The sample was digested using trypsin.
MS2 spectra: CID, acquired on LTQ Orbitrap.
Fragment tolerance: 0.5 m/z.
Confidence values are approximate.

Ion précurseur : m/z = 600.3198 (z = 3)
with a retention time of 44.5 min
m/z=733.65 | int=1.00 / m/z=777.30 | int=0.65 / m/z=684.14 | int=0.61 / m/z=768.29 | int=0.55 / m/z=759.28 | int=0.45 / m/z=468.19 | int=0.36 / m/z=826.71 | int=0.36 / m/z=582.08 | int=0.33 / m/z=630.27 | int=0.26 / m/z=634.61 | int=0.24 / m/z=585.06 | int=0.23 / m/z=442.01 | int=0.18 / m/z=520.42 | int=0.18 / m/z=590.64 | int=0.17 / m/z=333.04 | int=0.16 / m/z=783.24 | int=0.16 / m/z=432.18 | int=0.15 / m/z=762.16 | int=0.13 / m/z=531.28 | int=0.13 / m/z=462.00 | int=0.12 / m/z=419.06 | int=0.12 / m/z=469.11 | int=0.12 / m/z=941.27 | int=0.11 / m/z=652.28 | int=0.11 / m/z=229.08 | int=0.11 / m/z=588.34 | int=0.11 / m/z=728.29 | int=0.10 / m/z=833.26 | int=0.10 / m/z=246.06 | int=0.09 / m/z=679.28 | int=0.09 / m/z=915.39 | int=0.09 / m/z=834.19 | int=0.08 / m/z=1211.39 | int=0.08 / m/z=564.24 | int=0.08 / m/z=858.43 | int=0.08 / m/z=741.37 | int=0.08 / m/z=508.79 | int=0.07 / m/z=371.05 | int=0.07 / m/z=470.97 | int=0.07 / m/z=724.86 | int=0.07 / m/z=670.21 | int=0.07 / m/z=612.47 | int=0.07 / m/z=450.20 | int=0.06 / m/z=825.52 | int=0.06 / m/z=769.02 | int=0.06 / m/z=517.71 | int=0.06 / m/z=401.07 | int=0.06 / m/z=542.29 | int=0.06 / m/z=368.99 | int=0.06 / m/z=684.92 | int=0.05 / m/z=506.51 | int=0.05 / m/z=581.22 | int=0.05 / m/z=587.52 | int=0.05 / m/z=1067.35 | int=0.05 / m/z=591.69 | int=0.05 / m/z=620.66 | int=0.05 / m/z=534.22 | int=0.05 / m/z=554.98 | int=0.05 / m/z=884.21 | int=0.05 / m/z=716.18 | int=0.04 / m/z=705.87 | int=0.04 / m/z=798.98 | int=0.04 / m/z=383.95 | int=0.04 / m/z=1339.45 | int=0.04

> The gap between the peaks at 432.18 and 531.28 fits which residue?
Delta = 99.10; match: valine (V) (residue mass 99.07).

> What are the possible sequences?
1. MNPVPIMTGVEVVVGEK | 99%

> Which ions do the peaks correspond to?
333.04 -> y3 +GEK, 432.18 -> y4 +V, 531.28 -> y5 +V, 630.27 -> y6 +V, 759.28 -> y7 +E, 858.43 -> y8 +V, 915.39 -> y9 +G, 508.79 -> y10²⁺ +T, 679.28 -> y13²⁺ +PIM, 777.30 -> y15²⁺ +PV, 246.06 -> b2 +MN, 442.01 -> b4 +PV, 652.28 -> b6 +PI, 783.24 -> b7 +M, 884.21 -> b8 +T, 941.27 -> b9 +G, 585.06 -> b11²⁺ +VE, 634.61 -> b12²⁺ +V, 684.14 -> b13²⁺ +V, 733.65 -> b14²⁺ +V, 762.16 -> b15²⁺ +G, 826.71 -> b16²⁺ +E, 741.37 -> y7-H2O, 670.21 -> y13-H2O²⁺, 768.29 -> y15-H2O²⁺, 825.52 -> y16-H2O²⁺, 229.08 -> b2-NH3, 724.86 -> b14-H2O²⁺